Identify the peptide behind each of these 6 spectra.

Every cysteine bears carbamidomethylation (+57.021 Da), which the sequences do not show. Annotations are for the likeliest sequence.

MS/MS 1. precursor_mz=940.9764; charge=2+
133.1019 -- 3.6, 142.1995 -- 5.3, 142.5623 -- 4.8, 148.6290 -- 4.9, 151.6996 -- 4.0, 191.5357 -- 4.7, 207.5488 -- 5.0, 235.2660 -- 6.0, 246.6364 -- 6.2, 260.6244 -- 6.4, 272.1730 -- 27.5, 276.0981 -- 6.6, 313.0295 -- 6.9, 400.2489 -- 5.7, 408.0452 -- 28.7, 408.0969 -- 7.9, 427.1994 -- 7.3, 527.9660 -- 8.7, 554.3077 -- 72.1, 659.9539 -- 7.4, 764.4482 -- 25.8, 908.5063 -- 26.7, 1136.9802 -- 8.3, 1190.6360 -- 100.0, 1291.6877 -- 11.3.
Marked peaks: 272.17 -> y2 +PR, 554.31 -> y5 +PGQ, 764.45 -> y7 +PL, 908.51 -> y9 +GS, 1190.64 -> y12 +PGQ, 1291.69 -> y13 +T, 427.20 -> internal PGQGS
Likeliest peptide: LSNM(+15.99)QTPGQGSPLPGQPR - 0.90

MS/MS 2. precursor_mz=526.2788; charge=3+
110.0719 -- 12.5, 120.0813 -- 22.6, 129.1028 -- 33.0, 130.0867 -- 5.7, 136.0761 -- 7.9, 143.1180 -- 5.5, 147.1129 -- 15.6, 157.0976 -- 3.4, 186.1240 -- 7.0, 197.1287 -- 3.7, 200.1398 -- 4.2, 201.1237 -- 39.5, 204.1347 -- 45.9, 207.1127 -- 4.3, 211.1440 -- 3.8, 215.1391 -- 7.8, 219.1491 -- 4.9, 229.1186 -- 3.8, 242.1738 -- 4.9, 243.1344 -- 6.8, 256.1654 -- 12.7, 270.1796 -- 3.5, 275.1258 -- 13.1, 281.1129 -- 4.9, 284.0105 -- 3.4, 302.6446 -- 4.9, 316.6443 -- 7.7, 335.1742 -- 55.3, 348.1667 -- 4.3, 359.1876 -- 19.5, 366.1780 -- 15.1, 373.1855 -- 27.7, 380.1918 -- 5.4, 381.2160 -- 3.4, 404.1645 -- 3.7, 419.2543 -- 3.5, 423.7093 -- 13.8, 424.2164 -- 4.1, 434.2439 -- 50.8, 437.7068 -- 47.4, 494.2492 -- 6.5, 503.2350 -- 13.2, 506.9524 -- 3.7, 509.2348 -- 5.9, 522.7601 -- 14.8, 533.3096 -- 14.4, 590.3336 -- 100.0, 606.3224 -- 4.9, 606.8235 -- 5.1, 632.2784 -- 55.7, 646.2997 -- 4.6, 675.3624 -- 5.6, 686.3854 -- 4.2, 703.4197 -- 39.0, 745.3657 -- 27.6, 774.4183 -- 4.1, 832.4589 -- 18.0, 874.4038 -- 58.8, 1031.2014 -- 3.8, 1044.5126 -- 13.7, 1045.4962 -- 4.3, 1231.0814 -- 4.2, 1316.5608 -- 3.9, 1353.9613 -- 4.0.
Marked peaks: 147.11 -> y1 +K, 204.13 -> y2 +G, 335.17 -> y3 +M, 434.24 -> y4 +V, 533.31 -> y5 +V, 590.33 -> y6 +G, 703.42 -> y7 +L, 832.46 -> y8 +E, 606.32 -> y11^2 +HEL, 229.12 -> b2 +N(+0.98)L, 366.18 -> b3 +H, 503.24 -> b4 +H, 632.28 -> b5 +E, 316.64 -> b5^2, 745.37 -> b6 +L, 373.19 -> b6^2, 874.40 -> b7 +E, 437.71 -> b7^2, 494.25 -> b8^2 +L, 1044.51 -> b9 +G, 522.76 -> b9^2, 129.10 -> y1-H2O, 130.09 -> y1-NH3, 186.12 -> y2-H2O, 686.39 -> y7-NH3, 348.17 -> b3-H2O, 201.12 -> a2, 157.10 -> internal GV, 215.14 -> internal EL-CO, 243.13 -> internal EL, 256.17 -> internal GVV, 270.18 -> internal LGV, 275.13 -> internal HH, 380.19 -> internal HEL, 509.23 -> internal HELE, 110.07 -> immonium H, 606.82 -> y11^2+i
Likeliest peptide: N(+0.98)LHHELELGVVMGK - 0.99

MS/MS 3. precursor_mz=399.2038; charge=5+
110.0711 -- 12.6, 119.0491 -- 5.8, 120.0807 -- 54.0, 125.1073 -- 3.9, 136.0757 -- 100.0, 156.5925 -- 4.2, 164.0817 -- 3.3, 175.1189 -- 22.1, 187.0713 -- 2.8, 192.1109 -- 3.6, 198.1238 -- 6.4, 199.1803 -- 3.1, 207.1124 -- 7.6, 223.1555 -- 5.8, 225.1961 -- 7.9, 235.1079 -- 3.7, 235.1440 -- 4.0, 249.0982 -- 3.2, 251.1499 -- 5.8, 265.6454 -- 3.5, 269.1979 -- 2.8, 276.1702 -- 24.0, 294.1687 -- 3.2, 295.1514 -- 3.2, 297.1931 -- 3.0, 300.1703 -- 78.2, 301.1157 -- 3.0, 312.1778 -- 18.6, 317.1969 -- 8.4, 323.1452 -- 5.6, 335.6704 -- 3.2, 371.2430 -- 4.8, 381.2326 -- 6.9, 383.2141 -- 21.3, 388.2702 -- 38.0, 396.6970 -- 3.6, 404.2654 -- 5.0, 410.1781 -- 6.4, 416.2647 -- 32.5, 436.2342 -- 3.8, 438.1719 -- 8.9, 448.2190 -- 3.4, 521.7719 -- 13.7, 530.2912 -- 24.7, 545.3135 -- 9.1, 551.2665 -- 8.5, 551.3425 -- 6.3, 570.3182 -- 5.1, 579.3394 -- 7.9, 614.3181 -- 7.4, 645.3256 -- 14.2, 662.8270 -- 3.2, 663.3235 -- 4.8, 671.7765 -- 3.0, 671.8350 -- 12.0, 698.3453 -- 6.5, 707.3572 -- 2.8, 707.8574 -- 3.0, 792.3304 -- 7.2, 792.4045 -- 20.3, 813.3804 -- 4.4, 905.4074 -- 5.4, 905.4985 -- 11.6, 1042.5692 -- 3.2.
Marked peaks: 175.12 -> y1 +R, 312.18 -> y2 +H, 156.59 -> y2^2, 383.21 -> y3 +A, 192.11 -> y3^2, 265.65 -> y4^2 +F, 396.70 -> y6^2 +FD, 294.17 -> y2-H2O, 295.15 -> y2-NH3, 300.17 -> b2-H2O, 207.11 -> internal YA-CO, 223.16 -> internal HL-CO, 235.11 -> internal YA, 251.15 -> internal HL, 323.15 -> internal GQH, 448.22 -> internal VYAN, 110.07 -> immonium H, 120.08 -> immonium F, 136.08 -> immonium Y
Likeliest peptide: (+42.01)-FKVYANGQHLFDFAHR - 0.90

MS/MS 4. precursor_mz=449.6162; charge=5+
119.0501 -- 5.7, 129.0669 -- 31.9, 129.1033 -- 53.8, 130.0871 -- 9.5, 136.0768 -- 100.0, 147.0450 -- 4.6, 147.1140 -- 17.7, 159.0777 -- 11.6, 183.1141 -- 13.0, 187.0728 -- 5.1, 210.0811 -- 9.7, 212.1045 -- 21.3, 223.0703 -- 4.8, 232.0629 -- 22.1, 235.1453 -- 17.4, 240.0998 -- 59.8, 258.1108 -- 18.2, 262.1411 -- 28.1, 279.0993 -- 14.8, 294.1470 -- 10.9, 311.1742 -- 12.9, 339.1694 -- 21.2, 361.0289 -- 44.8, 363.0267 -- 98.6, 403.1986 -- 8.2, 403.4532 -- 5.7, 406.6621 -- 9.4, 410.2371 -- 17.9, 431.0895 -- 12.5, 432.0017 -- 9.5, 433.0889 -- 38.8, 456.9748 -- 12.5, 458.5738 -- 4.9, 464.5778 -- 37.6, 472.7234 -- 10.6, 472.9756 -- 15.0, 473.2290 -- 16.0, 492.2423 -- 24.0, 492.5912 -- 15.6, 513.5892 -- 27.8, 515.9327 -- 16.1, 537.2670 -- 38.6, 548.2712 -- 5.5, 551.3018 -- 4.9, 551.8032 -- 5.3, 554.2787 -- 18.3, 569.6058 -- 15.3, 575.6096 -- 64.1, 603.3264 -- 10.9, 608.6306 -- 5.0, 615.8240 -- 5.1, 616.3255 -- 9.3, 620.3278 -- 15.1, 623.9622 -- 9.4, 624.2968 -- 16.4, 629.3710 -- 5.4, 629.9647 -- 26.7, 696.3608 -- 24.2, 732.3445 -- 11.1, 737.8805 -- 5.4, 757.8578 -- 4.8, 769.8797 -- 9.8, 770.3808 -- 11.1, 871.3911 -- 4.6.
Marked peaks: 147.11 -> y1 +K, 262.14 -> y2 +D, 620.33 -> y5 +KTE, 410.24 -> y7^2 +AK, 603.33 -> y10^2 +KEE, 696.36 -> y12^2 +GE, 464.58 -> y12^3, 769.88 -> y13^2 +M(+15.99), 513.59 -> y13^3, 537.27 -> y14^3 +A, 575.61 -> y15^3 +D, 629.96 -> y16^3 +Y, 258.11 -> b2 +EQ, 129.10 -> y1-H2O, 130.09 -> y1-NH3, 737.88 -> y13-CH4SO^2, 240.10 -> b2-H2O, 339.17 -> b3-H2O, 159.08 -> internal DA-CO, 187.07 -> internal DA, 279.10 -> internal YD, 136.08 -> immonium Y, 770.38 -> y13^2+i
Likeliest peptide: EQVYDAM(+15.99)GEKEEAKKTEDK - 0.99

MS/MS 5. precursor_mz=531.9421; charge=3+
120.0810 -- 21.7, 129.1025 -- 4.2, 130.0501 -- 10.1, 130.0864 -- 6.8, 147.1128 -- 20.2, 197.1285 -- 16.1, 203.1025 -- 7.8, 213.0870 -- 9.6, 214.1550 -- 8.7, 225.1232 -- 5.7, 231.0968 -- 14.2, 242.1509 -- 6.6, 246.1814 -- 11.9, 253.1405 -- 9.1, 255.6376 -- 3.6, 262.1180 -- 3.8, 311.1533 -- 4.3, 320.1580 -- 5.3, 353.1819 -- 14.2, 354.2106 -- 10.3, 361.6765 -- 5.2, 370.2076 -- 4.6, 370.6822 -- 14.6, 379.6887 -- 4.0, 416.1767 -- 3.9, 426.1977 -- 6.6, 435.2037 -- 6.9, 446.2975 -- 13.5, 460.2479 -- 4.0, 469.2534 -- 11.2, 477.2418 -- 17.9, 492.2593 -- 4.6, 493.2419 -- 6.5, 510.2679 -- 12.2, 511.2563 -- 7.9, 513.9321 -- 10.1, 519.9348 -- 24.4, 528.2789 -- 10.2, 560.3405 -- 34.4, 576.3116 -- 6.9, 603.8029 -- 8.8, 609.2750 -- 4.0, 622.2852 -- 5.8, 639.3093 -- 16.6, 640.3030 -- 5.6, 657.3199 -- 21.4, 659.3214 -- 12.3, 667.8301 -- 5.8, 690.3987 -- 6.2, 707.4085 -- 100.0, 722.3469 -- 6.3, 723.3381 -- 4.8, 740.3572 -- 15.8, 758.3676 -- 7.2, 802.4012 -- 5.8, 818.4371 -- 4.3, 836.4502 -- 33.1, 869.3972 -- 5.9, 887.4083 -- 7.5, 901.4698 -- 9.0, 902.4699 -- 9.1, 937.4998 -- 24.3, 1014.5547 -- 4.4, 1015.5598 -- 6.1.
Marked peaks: 147.11 -> y1 +K, 246.18 -> y2 +V, 446.30 -> y4 +SL, 560.34 -> y5 +N, 707.41 -> y6 +F, 354.21 -> y6^2, 836.45 -> y7 +E, 937.50 -> y8 +T, 469.25 -> y8^2, 242.15 -> b2 +QI, 370.21 -> b3 +Q, 528.28 -> b5 +GT, 657.32 -> b6 +E, 758.37 -> b7 +T, 887.41 -> b8 +E, 129.10 -> y1-H2O, 130.09 -> y1-NH3, 818.44 -> y7-H2O, 460.25 -> y8-H2O^2, 603.80 -> y11-H2O^2, 667.83 -> y12-H2O^2, 225.12 -> b2-NH3, 353.18 -> b3-NH3, 510.27 -> b5-H2O, 511.26 -> b5-NH3, 639.31 -> b6-H2O, 740.36 -> b7-H2O, 869.40 -> b8-H2O, 214.16 -> a2, 203.10 -> internal TE-CO, 213.09 -> internal TE-H2O, 231.10 -> internal TE, 262.12 -> internal FN, 416.18 -> internal QGTE, 120.08 -> immonium F
Likeliest peptide: QIQGTETEFNSLVK - 0.99

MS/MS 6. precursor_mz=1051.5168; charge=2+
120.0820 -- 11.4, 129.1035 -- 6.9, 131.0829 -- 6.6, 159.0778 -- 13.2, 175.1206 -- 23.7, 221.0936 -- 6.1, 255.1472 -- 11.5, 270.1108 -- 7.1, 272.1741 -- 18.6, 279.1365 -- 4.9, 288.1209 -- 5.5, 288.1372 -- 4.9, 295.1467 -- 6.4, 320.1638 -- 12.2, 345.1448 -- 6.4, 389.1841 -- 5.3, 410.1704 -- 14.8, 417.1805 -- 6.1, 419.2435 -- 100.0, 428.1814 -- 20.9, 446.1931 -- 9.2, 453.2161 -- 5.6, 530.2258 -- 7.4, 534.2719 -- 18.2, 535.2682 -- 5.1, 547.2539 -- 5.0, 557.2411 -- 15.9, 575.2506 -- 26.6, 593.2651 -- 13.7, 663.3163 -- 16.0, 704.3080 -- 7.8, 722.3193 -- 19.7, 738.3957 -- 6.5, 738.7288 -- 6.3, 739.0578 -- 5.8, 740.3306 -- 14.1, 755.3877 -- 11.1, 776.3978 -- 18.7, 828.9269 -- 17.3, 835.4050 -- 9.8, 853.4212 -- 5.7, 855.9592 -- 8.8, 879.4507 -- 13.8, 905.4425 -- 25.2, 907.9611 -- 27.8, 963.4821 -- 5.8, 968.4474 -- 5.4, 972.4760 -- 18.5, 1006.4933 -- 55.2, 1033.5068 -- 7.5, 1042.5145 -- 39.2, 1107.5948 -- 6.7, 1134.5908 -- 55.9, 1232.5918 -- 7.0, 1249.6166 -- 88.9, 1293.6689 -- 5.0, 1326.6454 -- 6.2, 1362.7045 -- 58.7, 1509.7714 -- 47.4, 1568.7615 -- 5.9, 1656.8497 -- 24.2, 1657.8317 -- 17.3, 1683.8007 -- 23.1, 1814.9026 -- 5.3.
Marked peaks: 175.12 -> y1 +R, 272.17 -> y2 +P, 419.24 -> y3 +F, 534.27 -> y4 +D, 663.32 -> y5 +E, 776.40 -> y6 +I, 905.44 -> y7 +E, 1006.49 -> y8 +T, 1134.59 -> y9 +K, 1249.62 -> y10 +N(+0.98), 1362.70 -> y11 +I, 1509.77 -> y12 +F, 755.39 -> y12^2, 1656.85 -> y13 +F, 828.93 -> y13^2, 879.45 -> y14^2 +T, 1814.90 -> y15 +G, 907.96 -> y15^2, 972.48 -> y16^2 +E, 159.08 -> b2 +SA, 288.12 -> b3 +E, 345.14 -> b4 +G, 446.19 -> b5 +T, 593.27 -> b6 +F, 740.33 -> b7 +F, 853.42 -> b8 +I, 968.45 -> b9 +N(+0.98), 1326.65 -> b12 +KTE, 1568.76 -> b14 +IE, 1683.80 -> b15 +D, 255.15 -> y2-NH3, 1232.59 -> y10-NH3, 963.48 -> y16-H2O^2, 270.11 -> b3-H2O, 428.18 -> b5-H2O, 575.25 -> b6-H2O, 722.32 -> b7-H2O, 835.41 -> b8-H2O, 131.08 -> a2, 1042.51 -> precursor-H2O^2, 295.15 -> internal FF, 453.22 -> internal GTFF, 120.08 -> immonium F
Likeliest peptide: SAEGTFFIN(+0.98)KTEIEDFPR - 0.99

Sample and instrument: The sample was obtained from Homo sapiens. The digesting enzyme was trypsin. Fragment ions were generated by HCD.